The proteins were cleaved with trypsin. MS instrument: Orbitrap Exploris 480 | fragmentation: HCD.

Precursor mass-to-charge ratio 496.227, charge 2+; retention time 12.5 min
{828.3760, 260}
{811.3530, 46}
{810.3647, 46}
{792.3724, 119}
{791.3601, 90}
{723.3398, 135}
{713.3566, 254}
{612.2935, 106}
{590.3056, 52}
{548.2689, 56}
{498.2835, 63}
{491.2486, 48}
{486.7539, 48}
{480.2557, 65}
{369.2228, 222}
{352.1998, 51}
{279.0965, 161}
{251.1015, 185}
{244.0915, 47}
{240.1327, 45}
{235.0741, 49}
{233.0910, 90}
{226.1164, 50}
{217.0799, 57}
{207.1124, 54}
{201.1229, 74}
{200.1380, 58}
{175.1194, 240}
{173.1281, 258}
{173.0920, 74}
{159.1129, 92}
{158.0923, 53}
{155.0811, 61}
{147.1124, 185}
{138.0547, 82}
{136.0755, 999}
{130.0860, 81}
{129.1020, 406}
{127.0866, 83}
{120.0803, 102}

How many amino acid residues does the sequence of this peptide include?
8 residues in total.

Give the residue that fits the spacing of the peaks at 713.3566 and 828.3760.
Gap of 115.0194 observed, consistent with residue mass 115.0269 for aspartate (D).

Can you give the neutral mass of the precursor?
Multiplying (m/z − 1.00728) by 2 gives a neutral mass of 990.439 Da.

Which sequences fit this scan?
YDTDQPPR (0.95)

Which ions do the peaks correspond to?
136.0755 imm Y, 828.3760 y7, 713.3566 y6, 175.1194 y1, 369.2228 y3, 251.1015 a2, 279.0965 b2, 480.2557 y4-NH3, 217.0799 internal DT, 158.0923 y1-NH3, 352.1998 y3-NH3, 226.1164 internal QP, 244.0915 internal DQ, 811.3530 y7-NH3, 810.3647 y7-H2O

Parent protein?
Metal-dependent protein hydrolase (MJC20.7, F4K000), residues 183 to 190 (other genes whose proteins hold it: 9).

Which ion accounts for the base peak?
It is imm Y at m/z 136.0755: the immonium ion of tyrosine.

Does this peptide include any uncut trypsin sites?
Missed sites: 0.

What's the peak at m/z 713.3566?
m/z 713.3566 is y6: the last 6 residues (TDQPPR), charge 1+.